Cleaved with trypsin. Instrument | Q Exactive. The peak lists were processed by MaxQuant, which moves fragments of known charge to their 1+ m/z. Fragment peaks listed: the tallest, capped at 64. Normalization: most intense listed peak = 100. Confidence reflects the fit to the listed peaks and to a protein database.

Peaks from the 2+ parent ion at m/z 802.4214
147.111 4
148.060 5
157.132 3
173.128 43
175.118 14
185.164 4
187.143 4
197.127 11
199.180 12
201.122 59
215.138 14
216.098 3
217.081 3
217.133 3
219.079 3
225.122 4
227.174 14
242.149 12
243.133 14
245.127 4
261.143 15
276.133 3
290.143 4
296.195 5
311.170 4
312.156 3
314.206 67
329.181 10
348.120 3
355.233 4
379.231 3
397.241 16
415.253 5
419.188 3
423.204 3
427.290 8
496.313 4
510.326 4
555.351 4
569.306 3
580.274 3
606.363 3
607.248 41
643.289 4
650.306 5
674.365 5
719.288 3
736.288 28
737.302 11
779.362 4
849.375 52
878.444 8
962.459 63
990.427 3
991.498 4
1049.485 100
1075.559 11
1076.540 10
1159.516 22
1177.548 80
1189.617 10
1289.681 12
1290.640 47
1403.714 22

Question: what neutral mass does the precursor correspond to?
Evaluating 2 × (m/z − 1.00728) gives 1602.828 Da.

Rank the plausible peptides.
- SILLQSLIEGMEDR, 99%

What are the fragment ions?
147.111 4 none
148.060 5 none
157.132 3 none
173.128 43 a2
175.118 14 y1
185.164 4 none
187.143 4 none
197.127 11 none
199.180 12 internal-IL-CO
201.122 59 b2
215.138 14 internal-IE-CO
216.098 3 internal-QS
217.081 3 none
217.133 3 none
219.079 3 none
225.122 4 internal-IE-H2O
227.174 14 internal-IL
242.149 12 internal-LQ
243.133 14 internal-IE
245.127 4 none
261.143 15 none
276.133 3 none
290.143 4 y2
296.195 5 b3-H2O
311.170 4 internal-LQS-H2O
312.156 3 none
314.206 67 b3
329.181 10 internal-LQS
348.120 3 none
355.233 4 internal-LLQ
379.231 3 none
397.241 16 none
415.253 5 none
419.188 3 y3
423.204 3 none
427.290 8 b4
496.313 4 none
510.326 4 none
555.351 4 b5
569.306 3 none
580.274 3 y10-H2O++
606.363 3 none
607.248 41 y5
643.289 4 none
650.306 5 none
674.365 5 none
719.288 3 none
736.288 28 y6
737.302 11 none
779.362 4 none
849.375 52 y7
878.444 8 none
962.459 63 y8
990.427 3 none
991.498 4 none
1049.485 100 y9
1075.559 11 none
1076.540 10 none
1159.516 22 none
1177.548 80 y10
1189.617 10 none
1289.681 12 none
1290.640 47 y11
1403.714 22 y12

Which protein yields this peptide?
Zinc finger FYVE domain-containing protein 16 (ZFYVE16, Q7Z3T8), residues 441 to 454.

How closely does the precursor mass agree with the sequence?
Since the calculated m/z is 802.4216, the error works out to -0.3 ppm.

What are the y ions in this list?
y1, y2, y3, y5, y6, y7, y8, y9, y10, y11 and y12.

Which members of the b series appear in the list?
b2, b3, b4 and b5.